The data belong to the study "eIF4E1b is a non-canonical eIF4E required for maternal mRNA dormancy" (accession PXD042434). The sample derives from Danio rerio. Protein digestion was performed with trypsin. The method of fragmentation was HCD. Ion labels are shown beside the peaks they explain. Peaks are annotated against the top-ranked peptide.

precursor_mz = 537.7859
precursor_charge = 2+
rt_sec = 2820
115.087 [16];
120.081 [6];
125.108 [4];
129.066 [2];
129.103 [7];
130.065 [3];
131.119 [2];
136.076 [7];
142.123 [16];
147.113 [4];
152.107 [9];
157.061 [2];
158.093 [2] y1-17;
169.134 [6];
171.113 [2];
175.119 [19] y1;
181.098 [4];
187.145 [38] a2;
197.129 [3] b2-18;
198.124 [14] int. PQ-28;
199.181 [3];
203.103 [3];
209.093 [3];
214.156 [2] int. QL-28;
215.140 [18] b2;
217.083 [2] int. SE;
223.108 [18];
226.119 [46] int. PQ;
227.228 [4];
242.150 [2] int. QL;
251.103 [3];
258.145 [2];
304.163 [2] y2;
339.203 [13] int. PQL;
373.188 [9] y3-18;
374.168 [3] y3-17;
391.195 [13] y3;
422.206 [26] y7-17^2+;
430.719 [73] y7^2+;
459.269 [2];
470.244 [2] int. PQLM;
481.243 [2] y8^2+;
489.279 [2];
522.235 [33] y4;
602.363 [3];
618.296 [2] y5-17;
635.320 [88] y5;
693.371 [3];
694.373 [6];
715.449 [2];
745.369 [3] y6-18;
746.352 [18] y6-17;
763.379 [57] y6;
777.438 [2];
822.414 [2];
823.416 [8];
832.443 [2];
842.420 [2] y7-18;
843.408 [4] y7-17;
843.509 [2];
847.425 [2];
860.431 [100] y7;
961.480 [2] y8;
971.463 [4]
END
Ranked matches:
#1 LTPQLMSER (near certain)
Mods: none | Chemical formula: C45H79N13O15S | Theoretical neutral mass: 1073.5539 Da | Mass error: +3.1 ppm | Share of listed intensity explained: 78% | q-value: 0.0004 | Source protein: Zona pellucida protein AX 4 (zpax4, F1R4N4)